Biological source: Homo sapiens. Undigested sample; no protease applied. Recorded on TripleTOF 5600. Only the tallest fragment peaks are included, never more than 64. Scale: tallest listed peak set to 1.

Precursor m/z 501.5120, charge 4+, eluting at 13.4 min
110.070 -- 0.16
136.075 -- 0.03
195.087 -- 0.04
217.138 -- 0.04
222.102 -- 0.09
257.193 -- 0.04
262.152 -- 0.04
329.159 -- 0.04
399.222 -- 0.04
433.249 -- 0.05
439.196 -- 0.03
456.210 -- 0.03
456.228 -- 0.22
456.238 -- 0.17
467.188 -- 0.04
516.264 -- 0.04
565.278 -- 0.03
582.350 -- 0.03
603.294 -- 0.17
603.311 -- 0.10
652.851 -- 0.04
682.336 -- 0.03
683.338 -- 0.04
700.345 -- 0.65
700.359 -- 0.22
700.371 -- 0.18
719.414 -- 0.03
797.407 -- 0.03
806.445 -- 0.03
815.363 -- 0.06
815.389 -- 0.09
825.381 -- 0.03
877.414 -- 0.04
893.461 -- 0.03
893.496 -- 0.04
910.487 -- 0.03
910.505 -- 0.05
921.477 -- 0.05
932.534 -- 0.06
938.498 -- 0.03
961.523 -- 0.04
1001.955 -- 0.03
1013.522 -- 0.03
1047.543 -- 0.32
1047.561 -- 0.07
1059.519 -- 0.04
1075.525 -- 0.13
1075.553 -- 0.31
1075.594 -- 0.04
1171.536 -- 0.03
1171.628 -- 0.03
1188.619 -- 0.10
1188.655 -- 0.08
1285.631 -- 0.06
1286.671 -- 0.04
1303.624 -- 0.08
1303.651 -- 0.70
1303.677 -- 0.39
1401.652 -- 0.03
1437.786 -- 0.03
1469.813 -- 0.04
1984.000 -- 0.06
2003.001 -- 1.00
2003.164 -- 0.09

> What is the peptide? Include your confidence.
DGRPRVAWHIDPFGHSR
Conf.: 99%

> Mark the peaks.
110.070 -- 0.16 imm. H
136.075 -- 0.03 none
195.087 -- 0.04 none
217.138 -- 0.04 none
222.102 -- 0.09 none
257.193 -- 0.04 none
262.152 -- 0.04 y(2)
329.159 -- 0.04 b(3)
399.222 -- 0.04 y(3)
433.249 -- 0.05 none
439.196 -- 0.03 y(4)-NH3
456.210 -- 0.03 none
456.228 -- 0.22 y(4)
456.238 -- 0.17 none
467.188 -- 0.04 none
516.264 -- 0.04 none
565.278 -- 0.03 b(5)-NH3
582.350 -- 0.03 none
603.294 -- 0.17 y(5)
603.311 -- 0.10 none
652.851 -- 0.04 none
682.336 -- 0.03 y(6)-H2O
683.338 -- 0.04 y(6)-NH3
700.345 -- 0.65 none
700.359 -- 0.22 y(6)
700.371 -- 0.18 none
719.414 -- 0.03 none
797.407 -- 0.03 none
806.445 -- 0.03 none
815.363 -- 0.06 none
815.389 -- 0.09 y(7)
825.381 -- 0.03 none
877.414 -- 0.04 none
893.461 -- 0.03 none
893.496 -- 0.04 none
910.487 -- 0.03 y(8)-H2O
910.505 -- 0.05 a(8)
921.477 -- 0.05 b(8)-NH3
932.534 -- 0.06 none
938.498 -- 0.03 b(8)
961.523 -- 0.04 none
1001.955 -- 0.03 none
1013.522 -- 0.03 none
1047.543 -- 0.32 y(9)-H2O
1047.561 -- 0.07 a(9)
1059.519 -- 0.04 none
1075.525 -- 0.13 none
1075.553 -- 0.31 b(9)
1075.594 -- 0.04 none
1171.536 -- 0.03 none
1171.628 -- 0.03 b(10)-NH3
1188.619 -- 0.10 none
1188.655 -- 0.08 b(10)
1285.631 -- 0.06 b(11)-H2O
1286.671 -- 0.04 b(11)-NH3
1303.624 -- 0.08 none
1303.651 -- 0.70 none
1303.677 -- 0.39 b(11)
1401.652 -- 0.03 none
1437.786 -- 0.03 none
1469.813 -- 0.04 none
1984.000 -- 0.06 none
2003.001 -- 1.00 prec
2003.164 -- 0.09 none

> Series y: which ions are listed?
y2, y3, y4, y5, y6 and y7.

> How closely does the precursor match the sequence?
Calculated m/z 501.5081 implies an error of +7.7 ppm.

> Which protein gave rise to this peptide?
Lysosomal alpha-mannosidase (MAN2B1, O00754), residues 186 to 202.

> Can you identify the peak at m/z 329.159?
The peak at m/z 329.159 is the ion b(3), which here means the first 3 residues (DGR), charge 1+.